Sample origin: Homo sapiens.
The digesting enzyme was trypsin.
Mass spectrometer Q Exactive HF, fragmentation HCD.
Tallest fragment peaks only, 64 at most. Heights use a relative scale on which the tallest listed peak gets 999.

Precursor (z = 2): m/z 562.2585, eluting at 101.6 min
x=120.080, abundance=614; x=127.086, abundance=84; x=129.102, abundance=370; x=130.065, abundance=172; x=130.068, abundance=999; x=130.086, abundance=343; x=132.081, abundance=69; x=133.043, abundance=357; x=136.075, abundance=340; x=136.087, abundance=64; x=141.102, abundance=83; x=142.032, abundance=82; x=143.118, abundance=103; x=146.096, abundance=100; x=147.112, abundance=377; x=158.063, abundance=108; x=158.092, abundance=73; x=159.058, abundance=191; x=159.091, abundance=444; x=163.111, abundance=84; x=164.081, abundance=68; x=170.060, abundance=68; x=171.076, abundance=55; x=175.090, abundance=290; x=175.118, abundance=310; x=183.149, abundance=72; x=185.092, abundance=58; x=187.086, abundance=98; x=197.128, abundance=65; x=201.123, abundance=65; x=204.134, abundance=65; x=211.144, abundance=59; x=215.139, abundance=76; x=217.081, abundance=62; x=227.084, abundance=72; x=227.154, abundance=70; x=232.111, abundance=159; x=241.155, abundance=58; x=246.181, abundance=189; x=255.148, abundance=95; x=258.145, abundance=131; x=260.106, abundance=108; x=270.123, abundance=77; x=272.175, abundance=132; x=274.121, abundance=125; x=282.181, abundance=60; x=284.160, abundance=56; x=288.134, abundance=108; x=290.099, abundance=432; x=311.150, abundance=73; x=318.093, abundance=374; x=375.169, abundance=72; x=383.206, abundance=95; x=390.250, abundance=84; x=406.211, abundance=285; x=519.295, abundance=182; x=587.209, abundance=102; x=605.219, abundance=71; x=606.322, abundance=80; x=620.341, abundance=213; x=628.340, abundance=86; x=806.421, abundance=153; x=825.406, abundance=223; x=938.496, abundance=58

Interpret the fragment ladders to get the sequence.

The precursor appears at m/z 562.2585 with charge 2+; its neutral mass is 1122.502 Da.

y series, read from the C-terminus, beginning at water plus a proton (19.018):
y1 147.112: +128.094 = K
y2 246.181: +99.069 = V
y3 406.211: +160.030 = C(+57.02)
y4 519.295: +113.084 = L/I
y5 620.341: +101.046 = T
y6 806.421: +186.080 = W
Interval from the last y ion to the full peptide (MH+): 317.09 = residues not identified by this step

b ladder, starting at 1.007 for a proton, read from the N-terminus:
b1 158.063: +157.056 = M with the terminal +26.02
b2 318.093: +160.030 = C(+57.02)
b4 605.219: +287.126 = possibly M + R, or T + W

The assignment is [+26.0157]-MC[+57.0215]WTLC[+57.0215]VK, and calculation gives its mass as 1122.502 Da. The ladders do not distinguish L from I.

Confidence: fairly confident, 90%
Marked peaks:
| m/z | ion |
|---|---|
| 130.068 | a1 |
| 159.091 | immonium W |
| 290.099 | a2 |
| 147.112 | y1 |
| 318.093 | b2 |
| 129.102 | y1-H2O |
| 133.043 | immonium C(cam) |
| 130.086 | y1-NH3 |
| 406.211 | y3 |
| 620.341 | y5 |
| 246.181 | y2 |
| 519.295 | y4 |
| 232.111 | int(C[+57.0215]V-CO) |
| 806.421 | y6 |
| 274.121 | int(LC[+57.0215]) |
| 288.134 | int(WT) |
| 260.106 | int(C[+57.0215]V) |
| 158.063 | b1 |
| 587.209 | b4-H2O |
| 270.123 | int(WT-H2O) |
| 215.139 | int(TL) |
| 375.169 | int(TLC[+57.0215]) |
| 605.219 | b4 |
| 197.128 | int(TL-H2O) |